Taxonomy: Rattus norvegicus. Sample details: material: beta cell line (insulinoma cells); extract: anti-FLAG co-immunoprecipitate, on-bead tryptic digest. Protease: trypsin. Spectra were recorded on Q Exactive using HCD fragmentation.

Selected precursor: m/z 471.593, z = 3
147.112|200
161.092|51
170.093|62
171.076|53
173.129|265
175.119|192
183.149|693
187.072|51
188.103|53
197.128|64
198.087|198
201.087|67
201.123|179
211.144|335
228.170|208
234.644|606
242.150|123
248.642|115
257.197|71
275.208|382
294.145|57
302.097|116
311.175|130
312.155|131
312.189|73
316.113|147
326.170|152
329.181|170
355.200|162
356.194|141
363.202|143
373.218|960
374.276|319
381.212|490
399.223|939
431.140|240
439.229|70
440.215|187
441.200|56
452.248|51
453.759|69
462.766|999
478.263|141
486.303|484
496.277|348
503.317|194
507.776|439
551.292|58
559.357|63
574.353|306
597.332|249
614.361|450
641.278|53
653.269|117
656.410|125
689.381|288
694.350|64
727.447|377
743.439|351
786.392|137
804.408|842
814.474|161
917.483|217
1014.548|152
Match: PLTSPLDDAEVKK, confident
Theoretical neutral mass: 1411.7559 Da
Matched intensity: 50%
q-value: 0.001
From protein: Vesicle-associated membrane protein-associated protein B (Vapb, Q9Z269)
Position in protein: 156-168
Neutral mass: 1411.757 Da
Order taken from the database: P1-L2
Ion assignments: 399.223 is b4; 804.408 is y7; 183.149 is a2; 381.212 is b4-H2O; 507.776 is y9++; 275.208 is y2; 496.277 is b5; 211.144 is b2; 374.276 is y3; 574.353 is y5; 689.381 is y6; 431.140 is int DDAE; 917.483 is y8; 228.170 is int VK; 147.112 is y1; 503.317 is y4; 326.170 is int PLD; 1014.548 is y9; 316.113 is int DAE; 478.263 is b5-H2O; 786.392 is y7-H2O; 302.097 is int DDA; 312.189 is b3; 257.197 is y2-H2O; 201.087 is int AE; 551.292 is y10++; 441.200 is int PLDD; 641.278 is int PLDDAE; 187.072 is int DA